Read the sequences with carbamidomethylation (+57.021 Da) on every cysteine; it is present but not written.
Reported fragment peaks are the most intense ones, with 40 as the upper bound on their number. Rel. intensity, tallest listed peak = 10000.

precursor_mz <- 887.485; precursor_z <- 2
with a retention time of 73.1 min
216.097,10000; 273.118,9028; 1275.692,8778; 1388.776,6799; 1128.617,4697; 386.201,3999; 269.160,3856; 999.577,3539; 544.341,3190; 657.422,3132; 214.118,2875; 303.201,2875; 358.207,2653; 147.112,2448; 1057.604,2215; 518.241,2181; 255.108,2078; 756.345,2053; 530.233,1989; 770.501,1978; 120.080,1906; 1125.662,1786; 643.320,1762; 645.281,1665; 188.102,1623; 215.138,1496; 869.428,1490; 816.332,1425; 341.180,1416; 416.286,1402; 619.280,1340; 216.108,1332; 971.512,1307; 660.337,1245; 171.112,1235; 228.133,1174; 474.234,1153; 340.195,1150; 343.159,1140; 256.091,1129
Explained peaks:
216.097,b(2)
273.118,b(3)
1275.692,y(11)
1388.776,y(12)
1128.617,y(10)
386.201,b(4)
999.577,y(9)
544.341,y(5)
657.422,y(6)
303.201,y(3)
358.207,a(4)
147.112,y(1)
255.108,b(3)-H2O
770.501,y(7)
120.080,imm. F
188.102,a(2)
416.286,y(4)
171.112,GI internal
343.159,NDI internal
256.091,b(3)-NH3
Proposed peptide: NTGILFENDIIQIGVK
Probability: 90%
Also possible: none found
Mods: none
Theoretical neutral mass: 1772.9672 Da
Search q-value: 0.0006
Protein: AP-2 complex subunit alpha (LOC116302853, A0A6P8IMR0)
Neutral mass: 1772.955 Da

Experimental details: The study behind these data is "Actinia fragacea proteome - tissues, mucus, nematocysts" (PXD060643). The origin of the sample is Actinia fragacea. The sample: extract: SDT buffer protein extract, trypsin digest. The peptides result from digestion with trypsin. Spectrometer: Q Exactive HF.